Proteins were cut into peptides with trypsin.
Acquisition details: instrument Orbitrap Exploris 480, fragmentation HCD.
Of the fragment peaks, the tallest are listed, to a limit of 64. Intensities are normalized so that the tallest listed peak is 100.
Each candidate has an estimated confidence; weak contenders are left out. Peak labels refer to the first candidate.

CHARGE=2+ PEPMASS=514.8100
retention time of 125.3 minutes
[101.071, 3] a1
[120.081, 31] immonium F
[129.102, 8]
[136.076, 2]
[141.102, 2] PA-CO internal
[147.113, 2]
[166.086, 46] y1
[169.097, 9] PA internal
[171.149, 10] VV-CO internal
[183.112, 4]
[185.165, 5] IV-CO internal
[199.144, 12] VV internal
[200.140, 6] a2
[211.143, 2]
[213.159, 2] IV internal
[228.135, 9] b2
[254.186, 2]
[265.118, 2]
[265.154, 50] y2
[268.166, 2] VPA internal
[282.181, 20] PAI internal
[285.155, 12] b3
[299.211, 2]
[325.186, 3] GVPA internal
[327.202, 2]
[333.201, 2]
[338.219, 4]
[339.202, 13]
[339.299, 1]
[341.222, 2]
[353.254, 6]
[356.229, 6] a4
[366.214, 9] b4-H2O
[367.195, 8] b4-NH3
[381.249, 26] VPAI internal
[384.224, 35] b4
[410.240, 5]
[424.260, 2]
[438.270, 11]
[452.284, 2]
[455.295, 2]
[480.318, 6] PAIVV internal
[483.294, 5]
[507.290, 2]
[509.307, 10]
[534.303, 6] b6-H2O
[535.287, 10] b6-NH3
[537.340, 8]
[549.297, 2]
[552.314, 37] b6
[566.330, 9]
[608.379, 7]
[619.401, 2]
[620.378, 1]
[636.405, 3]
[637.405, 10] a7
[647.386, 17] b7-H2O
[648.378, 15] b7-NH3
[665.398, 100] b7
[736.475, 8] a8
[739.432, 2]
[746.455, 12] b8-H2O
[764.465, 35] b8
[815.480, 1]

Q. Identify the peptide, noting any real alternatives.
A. QVGVPAIVVF - 0.99